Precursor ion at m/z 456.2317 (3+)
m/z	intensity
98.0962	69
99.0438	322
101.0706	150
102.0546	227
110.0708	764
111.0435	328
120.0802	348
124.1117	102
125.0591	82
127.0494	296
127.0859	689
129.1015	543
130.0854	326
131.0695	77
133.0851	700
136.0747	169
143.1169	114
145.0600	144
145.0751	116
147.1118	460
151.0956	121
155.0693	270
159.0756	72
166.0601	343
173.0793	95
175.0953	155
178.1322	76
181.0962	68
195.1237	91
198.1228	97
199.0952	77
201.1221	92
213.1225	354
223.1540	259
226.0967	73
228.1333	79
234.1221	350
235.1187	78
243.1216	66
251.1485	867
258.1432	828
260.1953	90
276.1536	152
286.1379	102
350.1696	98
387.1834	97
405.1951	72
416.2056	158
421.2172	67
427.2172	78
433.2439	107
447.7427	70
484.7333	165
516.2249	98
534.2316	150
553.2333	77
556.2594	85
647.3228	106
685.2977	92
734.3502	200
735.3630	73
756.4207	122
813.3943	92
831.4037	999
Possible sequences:
1. [+57.0215]-DLLHPSLEEEK | 0.65
2. D[+57.0215]LLHPSLEEEK | 0.05
3. something else | 0.30
Precursor neutral mass: 1365.673 Da
Annotated peaks (best match):
98.0962	69	unassigned
99.0438	322	unassigned
101.0706	150	unassigned
102.0546	227	immonium E
110.0708	764	immonium H
111.0435	328	unassigned
120.0802	348	unassigned
124.1117	102	unassigned
125.0591	82	unassigned
127.0494	296	unassigned
127.0859	689	unassigned
129.1015	543	y1-H2O
130.0854	326	y1-NH3
131.0695	77	unassigned
133.0851	700	unassigned
136.0747	169	unassigned
143.1169	114	unassigned
145.0600	144	a1
145.0751	116	unassigned
147.1118	460	y1
151.0956	121	unassigned
155.0693	270	unassigned
159.0756	72	unassigned
166.0601	343	unassigned
173.0793	95	unassigned
175.0953	155	unassigned
178.1322	76	unassigned
181.0962	68	unassigned
195.1237	91	unassigned
198.1228	97	unassigned
199.0952	77	unassigned
201.1221	92	unassigned
213.1225	354	unassigned
223.1540	259	unassigned
226.0967	73	unassigned
228.1333	79	unassigned
234.1221	350	unassigned
235.1187	78	unassigned
243.1216	66	unassigned
251.1485	867	unassigned
258.1432	828	a2
260.1953	90	unassigned
276.1536	152	y2
286.1379	102	b2
350.1696	98	unassigned
387.1834	97	y3-H2O
405.1951	72	y3
416.2056	158	y7++
421.2172	67	unassigned
427.2172	78	internal PSLE
433.2439	107	unassigned
447.7427	70	unassigned
484.7333	165	y8++
516.2249	98	y4-H2O
534.2316	150	y4
553.2333	77	unassigned
556.2594	85	internal PSLEE
647.3228	106	y5
685.2977	92	internal PSLEEE
734.3502	200	y6
735.3630	73	unassigned
756.4207	122	unassigned
813.3943	92	y7-H2O
831.4037	999	y7

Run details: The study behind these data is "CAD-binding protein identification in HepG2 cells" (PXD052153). The sample material stems from Homo sapiens. Recorded for this sample: strain: HepG2; material: cell lysate; genotype: stable expression of FLAG-tagged CAD; treatment: pull-down with bait FLAG-CAD; extract: anti-FLAG M2 affinity purification, on-bead tryptic digest. Enzyme used for proteolysis: trypsin. Fragmentation: HCD; instrument: Q Exactive.